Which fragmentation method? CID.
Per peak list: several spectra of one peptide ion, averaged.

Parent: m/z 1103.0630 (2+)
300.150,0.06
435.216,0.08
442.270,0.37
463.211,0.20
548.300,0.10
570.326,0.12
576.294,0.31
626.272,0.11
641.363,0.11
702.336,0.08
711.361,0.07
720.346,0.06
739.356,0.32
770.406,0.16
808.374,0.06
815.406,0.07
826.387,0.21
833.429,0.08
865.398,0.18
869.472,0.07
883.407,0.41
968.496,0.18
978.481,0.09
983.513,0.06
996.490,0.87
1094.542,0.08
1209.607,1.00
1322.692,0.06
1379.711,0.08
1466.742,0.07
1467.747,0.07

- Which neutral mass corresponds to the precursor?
  The value is 2204.111 Da, the product of (m/z − 1.00728) and 2.

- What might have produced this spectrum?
  AIDYLYSGIPENVEAQPVAR - 99%

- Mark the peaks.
  y4 (442.270) | y5 (570.326) | y6 (641.363) | y7 (770.406) | y8 (869.472) | y9 (983.513) | y11 (1209.607) | y12 (1322.692) | y13 (1379.711) | y14 (1466.742) | y15^2 (815.406) | b3 (300.150) | b4 (463.211) | b5 (576.294) | b6 (739.356) | b7 (826.387) | b8 (883.407) | b9 (996.490) | b7-18 (808.374) | b8-18 (865.398) | b9-18 (978.481) | a4 (435.216) | a5 (548.300) | a6 (711.361) | a9 (968.496) | parent-17^2 (1094.542) | y14 13C (1467.747)

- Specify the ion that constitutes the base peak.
  m/z 1209.607 is y11: the last 11 residues (PENVEAQPVAR), charge 1+.

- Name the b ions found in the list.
  b3, b4, b5, b6, b7, b8 and b9.

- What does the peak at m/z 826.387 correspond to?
  That peak, m/z 826.387, is b7: the first 7 residues (AIDYLYS), charge 1+.

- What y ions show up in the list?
  y4, y5, y6, y7, y8, y9, y11, y12, y13, y14 and y15.